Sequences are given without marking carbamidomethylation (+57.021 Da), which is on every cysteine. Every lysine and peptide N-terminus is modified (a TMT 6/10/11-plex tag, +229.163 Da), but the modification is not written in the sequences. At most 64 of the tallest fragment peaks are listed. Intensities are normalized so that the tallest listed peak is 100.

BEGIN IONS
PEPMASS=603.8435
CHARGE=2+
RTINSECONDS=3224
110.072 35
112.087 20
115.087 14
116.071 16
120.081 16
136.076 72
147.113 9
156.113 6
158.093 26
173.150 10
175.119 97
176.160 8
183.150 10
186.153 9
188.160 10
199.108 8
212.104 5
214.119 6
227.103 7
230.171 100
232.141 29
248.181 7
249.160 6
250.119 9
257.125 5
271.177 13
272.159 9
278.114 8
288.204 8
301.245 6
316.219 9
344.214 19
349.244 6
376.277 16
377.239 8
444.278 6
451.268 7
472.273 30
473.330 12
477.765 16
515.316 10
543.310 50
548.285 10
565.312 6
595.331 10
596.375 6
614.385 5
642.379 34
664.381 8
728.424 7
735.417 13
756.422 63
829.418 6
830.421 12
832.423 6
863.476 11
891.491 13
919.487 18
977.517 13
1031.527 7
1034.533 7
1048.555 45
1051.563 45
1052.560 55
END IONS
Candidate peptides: {"NQAVNYLR": 0.99}
Calculated monoisotopic mass: 1205.6720 Da
Error: +0.4 ppm
Bond coverage: 7 of 7
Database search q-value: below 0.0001
Organism: Drosophila melanogaster
Neutral mass: 1205.672 Da
Residues the ladder does not order: none
Peaks accounted for:
175.119 → y1
288.204 → y2
451.268 → y3
565.312 → y4
664.381 → y5
735.417 → y6
863.476 → y7
344.214 → b1
472.273 → b2
543.310 → b3
642.379 → b4
756.422 → b5
919.487 → b6
158.093 → y1-NH3
271.177 → y2-NH3
548.285 → y4-NH3
316.219 → a1
444.278 → a2
515.316 → a3
614.385 → a4
728.424 → a5
891.491 → a6
595.331 → precursor-NH3++
214.119 → internal-VN
250.119 → internal-NY-CO
278.114 → internal-NY
112.087 → immonium R-NH3
136.076 → immonium Y
230.171 → cleaved tag

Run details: Biological source: Drosophila melanogaster. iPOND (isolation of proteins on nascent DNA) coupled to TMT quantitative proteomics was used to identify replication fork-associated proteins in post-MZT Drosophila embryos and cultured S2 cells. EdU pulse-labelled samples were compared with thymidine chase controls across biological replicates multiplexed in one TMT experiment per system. The sample: extract: iPOND streptavidin pull-down of EdU-labelled nascent chromatin; multiplexed conditions: EdU pulse and thymidine chase replicates. The digestion used trypsin. MS2 fragmentation method: HCD.